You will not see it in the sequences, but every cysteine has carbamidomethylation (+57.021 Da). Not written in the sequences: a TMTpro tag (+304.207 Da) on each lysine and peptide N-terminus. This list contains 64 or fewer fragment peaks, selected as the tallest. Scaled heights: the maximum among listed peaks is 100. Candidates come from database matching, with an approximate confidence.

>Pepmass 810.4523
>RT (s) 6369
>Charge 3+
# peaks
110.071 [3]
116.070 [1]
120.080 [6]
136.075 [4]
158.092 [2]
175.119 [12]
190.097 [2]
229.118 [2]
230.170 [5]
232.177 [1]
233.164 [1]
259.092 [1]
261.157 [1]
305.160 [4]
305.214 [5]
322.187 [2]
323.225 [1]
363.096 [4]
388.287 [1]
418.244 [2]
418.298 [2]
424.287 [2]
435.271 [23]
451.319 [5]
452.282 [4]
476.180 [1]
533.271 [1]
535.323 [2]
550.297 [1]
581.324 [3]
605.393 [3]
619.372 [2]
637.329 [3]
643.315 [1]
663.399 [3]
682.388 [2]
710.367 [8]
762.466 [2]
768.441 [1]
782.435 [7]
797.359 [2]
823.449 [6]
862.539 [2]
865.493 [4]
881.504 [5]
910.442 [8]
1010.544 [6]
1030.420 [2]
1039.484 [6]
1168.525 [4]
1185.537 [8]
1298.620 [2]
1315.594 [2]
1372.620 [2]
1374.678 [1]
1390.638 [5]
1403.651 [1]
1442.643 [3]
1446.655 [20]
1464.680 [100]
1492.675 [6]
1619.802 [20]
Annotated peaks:
136.075 imm. Y
305.214 whole tag
418.298 b1+
451.319 y1+
619.372 b3+
663.399 y3-H2O+
768.441 y4+
782.435 b4+
865.493 y5+
881.504 b5+
1010.544 b6+
Proposed sequence: INSYVEVAVDGLPSETK
How sure: 90%
Molecular formula: C96[13C]14H179N21[15N]4O35; Precursor mass error: +0.2 ppm; Matched intensity: 12%; Cleavages seen: 8 of 16; Source protein: NEDD4-like E3 ubiquitin-protein ligase WWP2 (Wwp2, Q9DBH0); Species: Mus musculus; Measured neutral mass: 2428.335 Da
Looks chimeric with: FEELCSDLFR [z=2] - y1+ 175.119, y2+ 322.187, y3+ 435.271, y4+ 550.297, b2+ 581.324, y5+ 637.329, b3+ 710.367, y6+ 797.359, b4+ 823.449, y7+ 910.442, y8+ 1039.484, y9+ 1168.525, b7+ 1185.537, b8+ 1298.620

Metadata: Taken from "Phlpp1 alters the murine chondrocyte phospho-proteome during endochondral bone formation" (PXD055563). Biological source: Mus musculus. Sample details: material: chondrocytes; extract: total protein (unenriched); fraction: 03. Protease: trypsin. Instrument used: Orbitrap Fusion Lumos.